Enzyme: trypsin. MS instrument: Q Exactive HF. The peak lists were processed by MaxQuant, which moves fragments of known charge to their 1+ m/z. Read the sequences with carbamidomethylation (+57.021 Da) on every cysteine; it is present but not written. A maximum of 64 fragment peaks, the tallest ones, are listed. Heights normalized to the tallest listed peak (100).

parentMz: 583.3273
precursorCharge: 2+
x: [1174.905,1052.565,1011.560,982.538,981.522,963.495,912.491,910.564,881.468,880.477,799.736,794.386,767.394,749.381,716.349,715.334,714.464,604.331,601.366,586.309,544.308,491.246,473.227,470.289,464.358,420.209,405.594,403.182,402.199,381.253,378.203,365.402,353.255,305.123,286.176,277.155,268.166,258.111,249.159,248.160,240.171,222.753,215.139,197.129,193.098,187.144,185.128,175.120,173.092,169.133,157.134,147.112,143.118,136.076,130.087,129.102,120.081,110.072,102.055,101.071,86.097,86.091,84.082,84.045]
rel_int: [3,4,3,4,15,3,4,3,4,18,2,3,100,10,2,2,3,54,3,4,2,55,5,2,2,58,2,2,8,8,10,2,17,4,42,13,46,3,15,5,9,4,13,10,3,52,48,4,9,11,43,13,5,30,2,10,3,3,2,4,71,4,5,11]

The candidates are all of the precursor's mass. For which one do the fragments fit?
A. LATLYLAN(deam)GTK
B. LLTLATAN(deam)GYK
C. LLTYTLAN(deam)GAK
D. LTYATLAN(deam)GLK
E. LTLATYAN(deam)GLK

A - LATLYLAN(deam)GTK. How many b and y ions does each candidate match? 11 for A, 2 for B, 2 for C, 4 for D and 4 for E.

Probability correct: 95%
Matched peaks:
mz,ion
84.082,imm. K-NH3
86.097,imm. L/I
129.102,y1-H2O
130.087,y1-NH3
136.076,imm. Y
147.112,y1
157.134,a2
173.092,internal AT
185.128,b2
187.144,internal TL-CO
197.129,internal TL-H2O
215.139,internal TL
248.160,y2
249.159,internal LY-CO
268.166,b3-H2O
277.155,internal LY
286.176,b3
378.203,internal TLY
381.253,b4-H2O
402.199,y4-H2O
403.182,y4-NH3
420.209,y4
491.246,y5
544.308,b5-H2O
604.331,y6
749.381,y7-H2O
767.394,y7
880.477,y8
981.522,y9
1052.565,y10